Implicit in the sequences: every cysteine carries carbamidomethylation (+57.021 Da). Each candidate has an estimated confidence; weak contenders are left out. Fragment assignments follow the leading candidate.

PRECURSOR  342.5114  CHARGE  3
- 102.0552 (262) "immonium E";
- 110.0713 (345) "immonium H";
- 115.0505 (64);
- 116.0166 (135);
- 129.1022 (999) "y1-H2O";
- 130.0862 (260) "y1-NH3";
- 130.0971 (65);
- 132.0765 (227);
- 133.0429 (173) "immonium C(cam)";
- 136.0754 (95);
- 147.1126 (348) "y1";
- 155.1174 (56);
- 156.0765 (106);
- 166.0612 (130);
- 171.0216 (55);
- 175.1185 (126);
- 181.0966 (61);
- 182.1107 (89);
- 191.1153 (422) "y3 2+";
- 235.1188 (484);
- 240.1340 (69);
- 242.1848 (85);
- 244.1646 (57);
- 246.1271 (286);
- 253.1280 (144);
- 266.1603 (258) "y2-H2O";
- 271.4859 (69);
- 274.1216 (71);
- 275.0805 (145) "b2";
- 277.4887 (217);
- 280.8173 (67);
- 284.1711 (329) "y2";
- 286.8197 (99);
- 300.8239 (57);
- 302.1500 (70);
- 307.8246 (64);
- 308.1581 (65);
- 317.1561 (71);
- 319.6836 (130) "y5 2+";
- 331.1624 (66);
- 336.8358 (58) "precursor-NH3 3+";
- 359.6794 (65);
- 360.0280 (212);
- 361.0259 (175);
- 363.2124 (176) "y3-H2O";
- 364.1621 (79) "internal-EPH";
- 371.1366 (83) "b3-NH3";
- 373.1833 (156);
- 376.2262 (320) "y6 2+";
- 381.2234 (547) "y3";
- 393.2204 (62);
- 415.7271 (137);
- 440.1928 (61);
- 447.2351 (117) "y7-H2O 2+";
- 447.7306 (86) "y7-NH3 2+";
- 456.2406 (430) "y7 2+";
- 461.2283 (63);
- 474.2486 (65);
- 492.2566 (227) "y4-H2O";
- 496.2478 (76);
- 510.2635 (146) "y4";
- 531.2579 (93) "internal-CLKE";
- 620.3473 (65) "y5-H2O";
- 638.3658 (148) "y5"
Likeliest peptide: NCLKEPHK, probability 99%
Modified residues: only the fixed ones
Molecular formula: C43H72N14O13S
Monoisotopic mass: 1024.5124 Da
Mass error: -0.0 ppm
Matched intensity: 59%
Precursor neutral mass: 1024.512 Da

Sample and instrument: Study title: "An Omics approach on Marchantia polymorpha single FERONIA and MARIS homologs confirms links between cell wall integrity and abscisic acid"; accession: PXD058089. Organism of origin: Marchantia polymorpha. The sample: run type: fraction series; material: thallus with rhizoids; pooled conditions: Tak-1, Tak-2, Mpfer-1, Mpmri-1; extract: strong cation exchange fractionation; fraction: SCX fraction 8. Digestion was done with trypsin. Mass spectrometer Q Exactive Plus, fragmentation HCD.